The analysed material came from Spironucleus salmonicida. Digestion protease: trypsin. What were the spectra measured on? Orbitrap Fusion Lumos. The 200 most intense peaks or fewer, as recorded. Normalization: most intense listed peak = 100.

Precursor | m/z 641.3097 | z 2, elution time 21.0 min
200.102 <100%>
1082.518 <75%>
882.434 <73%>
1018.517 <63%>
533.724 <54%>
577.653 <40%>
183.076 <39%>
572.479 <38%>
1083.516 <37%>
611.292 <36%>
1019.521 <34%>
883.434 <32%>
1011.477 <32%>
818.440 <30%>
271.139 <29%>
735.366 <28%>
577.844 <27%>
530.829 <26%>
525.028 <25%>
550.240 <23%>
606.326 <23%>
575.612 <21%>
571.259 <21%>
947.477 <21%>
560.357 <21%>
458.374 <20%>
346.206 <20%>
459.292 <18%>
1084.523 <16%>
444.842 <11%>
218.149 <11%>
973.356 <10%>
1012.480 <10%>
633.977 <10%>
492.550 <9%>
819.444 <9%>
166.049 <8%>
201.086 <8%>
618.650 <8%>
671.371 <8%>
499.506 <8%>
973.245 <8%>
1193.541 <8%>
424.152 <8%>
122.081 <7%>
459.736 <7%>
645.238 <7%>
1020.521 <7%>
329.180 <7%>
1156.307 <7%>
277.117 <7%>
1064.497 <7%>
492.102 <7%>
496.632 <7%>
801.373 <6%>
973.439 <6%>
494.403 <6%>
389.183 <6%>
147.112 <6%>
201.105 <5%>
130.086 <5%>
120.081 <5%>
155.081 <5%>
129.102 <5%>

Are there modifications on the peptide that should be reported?
Yes. Modification entry: oxidation on M7.

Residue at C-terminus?
K = lysine.

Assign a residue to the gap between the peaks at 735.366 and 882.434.
That is a gap of 147.068, so it matches phenylalanine (F) (residue mass 147.068).

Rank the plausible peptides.
  AQAEFEM[Oxidation]LQAK, very high

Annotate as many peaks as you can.
- 120.081: imm F
- 129.102: y1-18
- 130.086: y1-17
- 147.112: y1
- 183.076: b2-17
- 200.102: b2
- 201.086: int AE
- 201.105: b2 13C
- 218.149: y2
- 271.139: b3
- 277.117: int EF
- 329.180: y3-17
- 346.206: y3
- 389.183: int M[Oxidation]LQ
- 424.152: int FEM[Oxidation]
- 459.292: y4
- 606.326: y5
- 671.371: y6-64
- 735.366: y6
- 818.440: y7-64
- 819.444: y7-64 13C
- 882.434: y7
- 883.434: y7 13C
- 947.477: y8-64
- 1011.477: y8
- 1012.480: y8 13C
- 1018.517: y9-64
- 1019.521: y9-64 13C
- 1020.521: y9-64 13C2
- 1064.497: y9-18
- 1082.518: y9
- 1083.516: y9 13C
- 1084.523: y9 13C2
- 1193.541: y10-17

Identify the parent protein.
Dynein heavy chain (SS50377_24561, A0A9P8LV32), residues 1598 to 1608 (shared; other genes: 5).

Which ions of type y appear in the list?
y1, y2, y3, y4, y5, y6, y7, y8 and y9.